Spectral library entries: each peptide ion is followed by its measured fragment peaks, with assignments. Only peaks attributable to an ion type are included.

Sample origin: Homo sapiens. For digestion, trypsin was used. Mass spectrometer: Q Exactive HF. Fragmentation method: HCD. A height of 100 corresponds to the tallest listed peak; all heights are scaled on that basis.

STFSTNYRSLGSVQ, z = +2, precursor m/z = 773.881
1. 147.0765 : 100 y1
2. 120.0811 : 94 Imm-F
3. 130.0501 : 52 y1-NH3
4. 1211.5994 : 48 y11
5. 136.0757 : 44 Imm-Y
6. 246.1448 : 39 y2
7. 1372.6859 : 35 a13
8. 1124.5684 : 29 y10
9. 909.4768 : 27 y8
10. 1301.6217 : 25 b12
11. 1023.5190 : 22 y9
12. 189.0869 : 21 b2
13. 1283.6071 : 16 b12-H2O
14. 1400.6779 : 16 b13
15. 746.4117 : 14 y7
16. 161.0922 : 14 a2
17. 1214.5736 : 13 b11
18. 318.1458 : 12 b3-H2O
19. 201.1228 : 12 internal SL
20. 229.1190 : 10 y2-NH3
Conf.: secure, 99%

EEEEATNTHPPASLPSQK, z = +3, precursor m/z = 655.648
1. 924.5155 : 100 y9
2. 241.0821 : 90 b2-H2O
3. 259.0927 : 47 b2
4. 459.2565 : 47 y4
5. 231.0979 : 36 a2
6. 370.1252 : 25 b3-H2O
7. 129.1025 : 21 y1-H2O
8. 827.4622 : 15 y8
9. 466.2663 : 11 internal PPASL
10. 167.0817 : 11 internal PS-H2O
11. 147.1129 : 10 y1
12. 689.3588 : 9 y13^2
13. 906.5106 : 8 y9-H2O
14. 462.7608 : 8 y9^2
15. 312.1188 : 7 internal EEA-H2O
16. 275.1710 : 7 y2
17. 130.0866 : 7 y1-NH3
18. 454.2043 : 7 internal TNTH
19. 295.1400 : 7 internal PSQ-H2O
20. 499.1665 : 6 b4-H2O
21. 313.1503 : 6 internal PSQ
22. 362.2028 : 6 y3
23. 330.1299 : 6 internal EEA
24. 659.3721 : 6 y6
25. 239.1141 : 6 internal TH
26. 257.1609 : 6 y2-H2O
27. 1061.5721 : 6 y10
28. 907.4966 : 5 y9-NH3
29. 258.1448 : 5 y2-NH3
30. 441.2452 : 5 y4-H2O
31. 353.1567 : 5 internal NTH
32. 724.8782 : 5 y14^2
33. 216.0983 : 5 internal TN
34. 531.2934 : 4 y10^2
35. 211.1194 : 4 internal TH-CO
36. 185.0917 : 4 internal PS
37. 235.1190 : 4 internal HP
38. 201.0869 : 4 internal EA
39. 173.0922 : 3 y3-NH3^2
Conf.: secure, 99%

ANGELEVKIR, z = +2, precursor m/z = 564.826
1. 644.4103 : 100 y5
2. 757.4916 : 100 y6
3. 175.1194 : 77 y1
4. 515.3652 : 69 y4
5. 943.5552 : 57 y8
6. 186.0876 : 46 b2
7. 416.2971 : 41 y3
8. 169.0608 : 31 b2-NH3
9. 301.1158 : 22 internal NGE
10. 288.2045 : 19 y2
11. 886.5397 : 19 y7
Conf.: secure, 99%